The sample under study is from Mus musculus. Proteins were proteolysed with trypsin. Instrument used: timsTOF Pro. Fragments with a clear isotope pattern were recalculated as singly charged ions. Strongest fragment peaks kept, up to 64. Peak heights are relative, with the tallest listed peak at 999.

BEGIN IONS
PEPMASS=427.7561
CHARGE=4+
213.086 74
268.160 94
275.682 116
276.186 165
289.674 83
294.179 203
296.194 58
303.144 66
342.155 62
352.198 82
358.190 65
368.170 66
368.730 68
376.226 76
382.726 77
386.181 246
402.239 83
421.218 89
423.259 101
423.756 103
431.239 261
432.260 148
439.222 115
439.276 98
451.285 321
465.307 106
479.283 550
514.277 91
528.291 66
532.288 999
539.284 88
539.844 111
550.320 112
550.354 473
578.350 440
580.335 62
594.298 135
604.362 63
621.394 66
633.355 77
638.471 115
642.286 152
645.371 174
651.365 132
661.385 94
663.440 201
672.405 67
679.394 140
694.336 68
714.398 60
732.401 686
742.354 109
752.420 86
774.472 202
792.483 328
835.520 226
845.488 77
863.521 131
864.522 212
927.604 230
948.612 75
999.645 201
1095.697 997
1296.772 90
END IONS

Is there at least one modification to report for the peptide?
None.

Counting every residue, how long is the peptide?
The peptide has 15 residues.

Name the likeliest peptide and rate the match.
RKGHVITAISITHFK
ID confidence: 99%

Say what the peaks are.
289.67,b5 2+
294.18,y2
352.20,internal ITH
358.19,y6-NH3 2+
368.17,internal THF-H2O
386.18,internal THF
423.76,b8-NH3 2+
431.24,y3
432.26,b8 2+
451.29,a4
479.28,b4
514.28,y4-H2O
532.29,y4
550.35,a5
578.35,b5
645.37,y5
714.40,y6-H2O
732.40,y6
774.47,b7-H2O
792.48,b7
835.52,a8
845.49,y7
863.52,b8

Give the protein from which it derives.
Sorting nexin-27 (Snx27, Q3UHD6), residues 436 to 450.

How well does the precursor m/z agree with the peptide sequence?
Theory gives m/z 427.7559; the error is then +0.5 ppm.

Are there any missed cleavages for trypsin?
Missed after R1 and K2; count 2.

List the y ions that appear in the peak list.
y2, y3, y4, y5, y6 and y7.